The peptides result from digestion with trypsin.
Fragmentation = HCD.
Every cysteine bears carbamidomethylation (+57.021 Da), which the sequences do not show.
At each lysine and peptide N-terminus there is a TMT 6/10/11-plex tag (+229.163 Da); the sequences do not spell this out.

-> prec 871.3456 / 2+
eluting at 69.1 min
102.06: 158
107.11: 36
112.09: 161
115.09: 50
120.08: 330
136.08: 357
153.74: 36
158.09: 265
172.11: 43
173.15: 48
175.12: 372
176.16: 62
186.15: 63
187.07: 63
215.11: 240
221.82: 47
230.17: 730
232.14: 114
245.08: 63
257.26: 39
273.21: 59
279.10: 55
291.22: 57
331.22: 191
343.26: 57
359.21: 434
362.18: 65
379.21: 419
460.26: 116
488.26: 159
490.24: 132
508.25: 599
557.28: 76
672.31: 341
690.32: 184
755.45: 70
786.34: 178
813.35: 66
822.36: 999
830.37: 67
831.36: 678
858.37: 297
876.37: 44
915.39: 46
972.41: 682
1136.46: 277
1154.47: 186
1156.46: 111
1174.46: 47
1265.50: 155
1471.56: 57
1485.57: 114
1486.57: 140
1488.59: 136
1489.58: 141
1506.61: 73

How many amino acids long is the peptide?
Residues: 12.

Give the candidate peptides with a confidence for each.
EES(ph)DGEYDEFGR, almost certain

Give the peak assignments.
  102.06 Imm-E
  112.09 Imm-R-17
  120.08 Imm-F
  136.08 Imm-Y
  158.09 y1-17
  175.12 y1
  187.07 int. GE
  215.11 y2-17
  230.17 intact tag
  232.14 y2
  245.08 int. DE
  279.10 int. YD
  331.22 a1
  359.21 b1
  362.18 y3-17
  379.21 y3
  460.26 a2
  488.26 b2
  490.24 y4-18
  508.25 y4
  557.28 b3-98
  672.31 b4-98
  786.34 y6
  822.36 prec-98(2+)
  858.37 b6-98
  915.39 y7
  972.41 y8
  1136.46 b8-98
  1156.46 y10-98
  1265.50 b9-98

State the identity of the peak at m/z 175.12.
You are looking at y1 at m/z 175.12, which corresponds to the last residue (R), charge 1+.

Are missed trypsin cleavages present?
No, none.

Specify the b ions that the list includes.
b1 and b2.